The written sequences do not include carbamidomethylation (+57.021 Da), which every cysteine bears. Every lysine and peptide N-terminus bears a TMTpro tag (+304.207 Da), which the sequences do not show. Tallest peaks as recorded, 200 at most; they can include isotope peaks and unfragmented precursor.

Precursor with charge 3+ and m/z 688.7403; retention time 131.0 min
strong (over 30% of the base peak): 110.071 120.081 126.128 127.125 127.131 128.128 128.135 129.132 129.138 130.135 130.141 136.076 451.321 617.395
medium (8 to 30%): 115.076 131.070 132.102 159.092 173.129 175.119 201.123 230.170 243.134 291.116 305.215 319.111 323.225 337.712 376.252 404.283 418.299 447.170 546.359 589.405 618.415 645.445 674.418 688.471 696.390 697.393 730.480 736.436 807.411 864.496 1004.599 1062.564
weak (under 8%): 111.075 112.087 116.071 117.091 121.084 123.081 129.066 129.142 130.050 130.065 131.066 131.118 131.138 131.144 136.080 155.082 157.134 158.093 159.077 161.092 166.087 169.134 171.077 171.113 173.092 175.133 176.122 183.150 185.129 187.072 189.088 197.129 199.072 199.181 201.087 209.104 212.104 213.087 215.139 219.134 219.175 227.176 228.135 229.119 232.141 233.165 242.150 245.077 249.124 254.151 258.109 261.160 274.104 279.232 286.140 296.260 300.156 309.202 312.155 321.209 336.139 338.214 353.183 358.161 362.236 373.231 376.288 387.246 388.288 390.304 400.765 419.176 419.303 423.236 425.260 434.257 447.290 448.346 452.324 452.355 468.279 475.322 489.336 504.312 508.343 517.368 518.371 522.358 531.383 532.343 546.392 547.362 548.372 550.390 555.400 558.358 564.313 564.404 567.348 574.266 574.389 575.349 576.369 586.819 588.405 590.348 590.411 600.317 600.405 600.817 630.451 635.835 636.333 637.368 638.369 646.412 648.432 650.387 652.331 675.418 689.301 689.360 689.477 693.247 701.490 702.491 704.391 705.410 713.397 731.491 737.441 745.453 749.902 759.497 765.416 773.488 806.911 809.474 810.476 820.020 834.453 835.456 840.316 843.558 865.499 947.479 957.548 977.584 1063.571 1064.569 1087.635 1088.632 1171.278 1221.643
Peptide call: LQAILEDIQVTLFTR
Confidence in the match: very high
PTMs: only the fixed ones
Chemical formula: C88[13C]7H159N21[15N]2O27
Theoretical neutral mass: 2063.1951 Da
Intensity explained: 56%
Backbone bonds with an ion: 11 of 14
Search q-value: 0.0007
Observed mass: 2063.199 Da
Residues whose order the peaks leave open: E6-D7, T11-L12, F13-T14
Ions assigned: 127.131: reporter, 127.125: reporter, 130.141: reporter, 128.128: reporter, 128.135: reporter, 130.135: reporter, 129.138: reporter, 126.128: reporter, 129.132: reporter, 120.081: Imm-F, 617.395: b3, 175.119: y1, 418.299: b1, 305.215: whole tag, 730.480: b4, 546.359: b2, 736.436: y6, 864.496: y7, 589.405: a3, 390.304: a1, 637.368: y5, 131.144: reporter, 121.084: Imm-F iso1, 358.161: internal LED, 131.138: reporter, 1087.635: b7, 737.441: y6 iso1, 547.362: b2 iso1, 112.087: Imm-R-NH3, 977.584: y8, 423.236: y3, 419.303: b1 iso1, 865.499: y7 iso1, 1221.643: y10, 590.411: a3 iso1, 176.122: y1 iso1, 843.558: b5, 1088.632: b7 iso1, 158.093: y1-NH3, 129.142: reporter, 638.369: y5 iso1
Probable co-eluting peptide: AISEELDHALNDMTSI, 3+, precursor 688.35. Ions: 132.102: y1, 219.134: y2, 489.336: b2, 576.369: b3, 705.410: b4, 834.453: b5, 1062.564: b7

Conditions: Sample: Homo sapiens. Proteins were subjected to digestion with trypsin. Fragmentation: HCD; instrument: Orbitrap Exploris 480.